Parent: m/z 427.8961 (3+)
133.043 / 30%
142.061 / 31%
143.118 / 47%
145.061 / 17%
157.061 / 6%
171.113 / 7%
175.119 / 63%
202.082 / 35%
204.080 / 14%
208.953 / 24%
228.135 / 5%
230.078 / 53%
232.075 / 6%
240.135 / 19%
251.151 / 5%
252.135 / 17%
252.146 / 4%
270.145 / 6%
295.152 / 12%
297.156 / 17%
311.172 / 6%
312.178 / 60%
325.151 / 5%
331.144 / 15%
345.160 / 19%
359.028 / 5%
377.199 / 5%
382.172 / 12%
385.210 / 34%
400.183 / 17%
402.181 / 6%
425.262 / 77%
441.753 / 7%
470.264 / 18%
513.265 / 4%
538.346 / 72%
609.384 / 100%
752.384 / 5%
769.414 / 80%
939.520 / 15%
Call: [Carbamidomethyl]-DGLGLC[Carbamidomethyl]ALIHR (65%); or D[Carbamidomethyl]GLGLC[Carbamidomethyl]ALIHR (5%); or something else (30%)
The fragments leave the site open.
Peak identities (top candidate): 133.043 is imm(C(cam)); 143.118 is int(GL-CO); 145.061 is a_1; 171.113 is int(GL); 175.119 is y_1; 202.082 is a_2; 204.080 is int(C[Carbamidomethyl]A-CO); 228.135 is int(GLG); 230.078 is b_2; 232.075 is int(C[Carbamidomethyl]A); 251.151 is int(IH); 295.152 is y_2-NH3; 312.178 is y_2; 325.151 is b_3-H2O; 331.144 is int(GLC[Carbamidomethyl]); 345.160 is int(LC[Carbamidomethyl]A); 382.172 is b_4-H2O; 385.210 is y_6 2+; 400.183 is b_4; 402.181 is int(GLC[Carbamidomethyl]A); 425.262 is y_3; 441.753 is y_7 2+; 470.264 is y_8 2+; 513.265 is b_5; 538.346 is y_4; 609.384 is y_5; 752.384 is y_6-NH3; 769.414 is y_6; 939.520 is y_8

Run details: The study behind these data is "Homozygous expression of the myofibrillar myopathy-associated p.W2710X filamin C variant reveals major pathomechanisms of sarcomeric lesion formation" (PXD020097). Sample organism: Mus musculus. Sample conditions: material: soleus muscle fiber sarcoplasm, laser-microdissected; extract: tryptic digest. Cleaved with trypsin. Instrument = Q Exactive.